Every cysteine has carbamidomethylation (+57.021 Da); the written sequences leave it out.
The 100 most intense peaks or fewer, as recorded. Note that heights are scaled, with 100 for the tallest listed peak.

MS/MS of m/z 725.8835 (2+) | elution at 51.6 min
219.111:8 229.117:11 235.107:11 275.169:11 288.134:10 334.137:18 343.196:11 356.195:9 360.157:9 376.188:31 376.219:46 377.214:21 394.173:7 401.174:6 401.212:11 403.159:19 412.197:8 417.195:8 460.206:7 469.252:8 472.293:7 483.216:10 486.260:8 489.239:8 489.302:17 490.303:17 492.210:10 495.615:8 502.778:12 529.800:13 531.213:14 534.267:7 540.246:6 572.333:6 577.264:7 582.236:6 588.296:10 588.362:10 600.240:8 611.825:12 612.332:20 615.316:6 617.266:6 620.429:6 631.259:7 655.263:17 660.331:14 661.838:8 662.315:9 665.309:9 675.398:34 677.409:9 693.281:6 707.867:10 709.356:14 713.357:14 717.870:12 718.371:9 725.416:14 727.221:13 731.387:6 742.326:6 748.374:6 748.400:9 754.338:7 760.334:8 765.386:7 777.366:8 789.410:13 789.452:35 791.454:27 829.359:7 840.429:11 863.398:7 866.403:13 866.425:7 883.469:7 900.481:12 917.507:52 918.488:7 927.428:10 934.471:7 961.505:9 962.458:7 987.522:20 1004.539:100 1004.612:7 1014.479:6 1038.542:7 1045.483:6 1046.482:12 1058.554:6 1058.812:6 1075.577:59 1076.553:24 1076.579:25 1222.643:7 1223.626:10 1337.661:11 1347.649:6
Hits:
1. IDFASQNSVLTQK [99%]
PTMs: none; Molecular formula: C63H103N17O22; Theoretical neutral mass: 1449.7464 Da; Error: +4.2 ppm; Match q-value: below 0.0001; Protein: Outer membrane protein, cobalt-zinc-cadmium efflux system (SAMN05444388_11472, A0A1M5UNJ6); Location: 111-123
What each peak is:
* 1004.539 = y9
* 1075.577 = y10
* 917.507 = y8
* 376.219 = y3
* 789.452 = y7
* 675.398 = y6
* 376.188 = b3
* 1076.579 = y10 isotope
* 987.522 = y9-NH3
* 334.137 = int(DFA)
* 489.302 = y4
* 660.331 = y12-H2O^2+
* 900.481 = y8-NH3
* 611.825 = y11^2+
* 502.778 = y9^2+
* 229.117 = b2
* 275.169 = y2
* 1337.661 = y12
* 343.196 = int(LTQ)
* 588.362 = y5
* 662.315 = b6
* 219.111 = int(FA)
* 1222.643 = y11
* 962.458 = b9
* 863.398 = b8
* 1058.554 = y10-NH3

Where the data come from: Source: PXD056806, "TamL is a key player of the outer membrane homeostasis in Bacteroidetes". Sample species: Flavobacterium johnsoniae. The sample: medium: CYE medium. Protein digestion was performed with trypsin. The instrument used was timsTOF Pro.